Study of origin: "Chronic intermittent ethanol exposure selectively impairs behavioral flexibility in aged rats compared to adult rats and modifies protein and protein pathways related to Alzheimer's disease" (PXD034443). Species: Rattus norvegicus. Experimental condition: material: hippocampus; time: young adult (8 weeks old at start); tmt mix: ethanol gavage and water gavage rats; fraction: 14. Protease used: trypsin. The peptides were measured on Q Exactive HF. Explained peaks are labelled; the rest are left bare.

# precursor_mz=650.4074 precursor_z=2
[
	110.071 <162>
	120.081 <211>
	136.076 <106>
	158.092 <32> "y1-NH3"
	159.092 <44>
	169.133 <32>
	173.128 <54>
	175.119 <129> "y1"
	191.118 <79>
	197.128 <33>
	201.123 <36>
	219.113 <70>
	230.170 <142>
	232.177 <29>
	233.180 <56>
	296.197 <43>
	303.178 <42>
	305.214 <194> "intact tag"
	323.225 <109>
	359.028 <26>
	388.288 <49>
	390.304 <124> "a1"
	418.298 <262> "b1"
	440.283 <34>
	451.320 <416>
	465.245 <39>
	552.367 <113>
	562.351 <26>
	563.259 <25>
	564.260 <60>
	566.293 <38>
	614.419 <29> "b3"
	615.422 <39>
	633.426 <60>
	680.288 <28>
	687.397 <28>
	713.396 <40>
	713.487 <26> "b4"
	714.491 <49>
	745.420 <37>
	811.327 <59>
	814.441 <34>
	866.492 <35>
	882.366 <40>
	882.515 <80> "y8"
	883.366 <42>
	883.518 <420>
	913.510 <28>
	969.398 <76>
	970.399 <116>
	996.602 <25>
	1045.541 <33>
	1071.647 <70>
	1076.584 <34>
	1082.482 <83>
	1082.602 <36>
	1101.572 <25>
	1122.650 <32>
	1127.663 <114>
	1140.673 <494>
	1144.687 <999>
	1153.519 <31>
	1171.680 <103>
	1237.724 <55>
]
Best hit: (tmtpro)-LPVVVQNAR, very likely, 90%
Chemical formula: C52[13C]7H103N15[15N]2O15 | Explained intensity: 14% | Bond coverage: 4 of 8 | Organism: Rattus norvegicus | Stretches of unproven order: P2-V3, V5-A8